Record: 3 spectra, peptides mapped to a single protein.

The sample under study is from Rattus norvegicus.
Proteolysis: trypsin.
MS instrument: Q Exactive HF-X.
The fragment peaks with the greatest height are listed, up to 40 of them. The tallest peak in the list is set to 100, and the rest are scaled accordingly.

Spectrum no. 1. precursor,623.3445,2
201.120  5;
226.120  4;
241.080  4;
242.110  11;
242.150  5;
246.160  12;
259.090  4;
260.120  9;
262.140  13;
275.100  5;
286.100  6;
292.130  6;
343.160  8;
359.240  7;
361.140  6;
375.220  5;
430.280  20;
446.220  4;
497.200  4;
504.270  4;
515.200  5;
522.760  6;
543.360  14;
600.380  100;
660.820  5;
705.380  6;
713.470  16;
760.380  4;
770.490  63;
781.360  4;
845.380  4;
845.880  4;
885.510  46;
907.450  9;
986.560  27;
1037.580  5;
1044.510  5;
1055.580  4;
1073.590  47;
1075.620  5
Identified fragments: 246.160 y2 | 359.240 y3 | 430.280 y4 | 543.360 y5 | 600.380 y6 | 713.470 y7 | 770.490 y8 | 885.510 y9 | 986.560 y10 | 1073.590 y11 | 260.120 b3 | 1055.580 y11-H2O | 242.110 b3-H2O | 343.160 b4-H2O | 515.200 b6-H2O | 242.150 internal-GLA
Possible peptides:
#1 TASTDGIGLAIAR	high, 99%

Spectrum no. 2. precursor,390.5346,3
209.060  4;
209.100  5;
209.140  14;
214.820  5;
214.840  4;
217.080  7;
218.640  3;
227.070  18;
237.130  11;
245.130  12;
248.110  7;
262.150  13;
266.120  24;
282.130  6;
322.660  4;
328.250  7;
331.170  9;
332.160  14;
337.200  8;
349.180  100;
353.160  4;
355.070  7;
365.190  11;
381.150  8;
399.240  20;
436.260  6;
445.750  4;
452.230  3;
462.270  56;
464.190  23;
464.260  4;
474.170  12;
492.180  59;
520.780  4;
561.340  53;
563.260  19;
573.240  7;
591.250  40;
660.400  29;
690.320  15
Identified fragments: 262.150 y2 | 349.180 y3 | 462.270 y4 | 561.340 y5 | 660.400 y6 | 399.240 y7²⁺ | 520.780 y10²⁺ | 331.170 y3-H2O | 332.160 y3-NH3 | 227.070 b2-H2O | 492.180 b5-H2O | 591.250 b6-H2O | 690.320 b7-H2O | 217.080 a2
Possible peptides:
#1 EDGAHVVISSR	high, 99%

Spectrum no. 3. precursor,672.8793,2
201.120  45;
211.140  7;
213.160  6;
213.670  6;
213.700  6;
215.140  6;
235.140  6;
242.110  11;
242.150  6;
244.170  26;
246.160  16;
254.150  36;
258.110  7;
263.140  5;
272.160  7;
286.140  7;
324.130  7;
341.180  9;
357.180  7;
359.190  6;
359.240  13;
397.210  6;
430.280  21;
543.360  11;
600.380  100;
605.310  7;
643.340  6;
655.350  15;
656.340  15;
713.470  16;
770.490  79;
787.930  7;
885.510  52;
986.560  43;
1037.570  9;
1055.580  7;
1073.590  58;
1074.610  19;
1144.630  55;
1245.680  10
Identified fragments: 246.160 y2 | 359.240 y3 | 430.280 y4 | 543.360 y5 | 600.380 y6 | 713.470 y7 | 770.490 y8 | 885.510 y9 | 986.560 y10 | 1073.590 y11 | 1144.630 y12 | 1245.680 y13 | 201.120 b2 | 272.160 b3 | 359.190 b4 | 1055.580 y11-H2O | 254.150 b3-H2O | 341.180 b4-H2O | 244.170 a3 | 242.150 internal-GLA | 286.140 internal-DGI
Possible peptides:
#1 VTASTDGIGLAIAR	high, 99%

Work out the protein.
Dehydrogenase/reductase SDR family member 4 (Dhrs4, Q8VID1).

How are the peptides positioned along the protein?
VTASTDGIGLAIAR (38-51), TASTDGIGLAIAR (39-51), EDGAHVVISSR (55-65).

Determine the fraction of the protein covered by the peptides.
Coverage: 25 of 279 residues, 9%.